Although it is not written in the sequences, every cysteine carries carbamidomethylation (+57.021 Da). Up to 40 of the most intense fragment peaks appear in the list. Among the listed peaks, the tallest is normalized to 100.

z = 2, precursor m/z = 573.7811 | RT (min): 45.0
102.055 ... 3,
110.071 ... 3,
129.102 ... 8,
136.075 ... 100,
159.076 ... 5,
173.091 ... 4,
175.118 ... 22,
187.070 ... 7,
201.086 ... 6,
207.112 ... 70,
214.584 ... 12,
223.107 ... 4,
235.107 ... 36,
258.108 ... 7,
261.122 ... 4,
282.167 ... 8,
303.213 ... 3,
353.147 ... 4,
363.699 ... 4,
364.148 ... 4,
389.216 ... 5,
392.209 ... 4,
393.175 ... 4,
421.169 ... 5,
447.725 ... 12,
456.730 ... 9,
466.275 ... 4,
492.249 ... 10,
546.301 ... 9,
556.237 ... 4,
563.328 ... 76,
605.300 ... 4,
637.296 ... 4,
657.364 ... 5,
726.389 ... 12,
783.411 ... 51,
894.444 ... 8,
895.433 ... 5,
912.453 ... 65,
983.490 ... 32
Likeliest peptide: YAEGYPYKR
Certainty: almost certain, 99%
Next best: none
Mods: none; Elemental formula: C54H75N13O15; Explained intensity: 93%; Bond coverage: 8 of 8; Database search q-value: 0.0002; Order not fixed by the main ion series: none
Ions assigned: 102.055 (imm(E)), 136.075 (imm(Y)), 159.076 (internal EG-CO), 173.091 (internal AE-CO), 175.118 (y1), 187.070 (internal EG), 201.086 (internal AE), 207.112 (a2), 235.107 (b2), 258.108 (internal AEG), 261.122 (internal YP), 282.167 (y4++), 303.213 (y2), 363.699 (y5++), 364.148 (b3), 389.216 (internal PYK), 392.209 (y6++), 393.175 (a4), 421.169 (b4), 447.725 (y7-H2O++), 456.730 (y7++), 466.275 (y3), 492.249 (y8++), 546.301 (y4-NH3), 563.328 (y4), 726.389 (y5), 783.411 (y6), 894.444 (y7-H2O), 895.433 (y7-NH3), 912.453 (y7), 983.490 (y8)

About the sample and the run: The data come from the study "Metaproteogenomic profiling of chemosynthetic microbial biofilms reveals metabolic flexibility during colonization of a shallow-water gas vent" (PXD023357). Conditions of this sample: organism: microbial mat metagenome (Epsilon- and Gammaproteobacteria); material: filamentous microbial biofilm; setting: shallow-water marine gas vent, about 3 m depth; extract: total protein, Laemmli buffer and urea, in-gel trypsin digest; method: label-free nanoLC-MS/MS, C18, Q Exactive HF, data-dependent acquisition. The sample was digested using trypsin.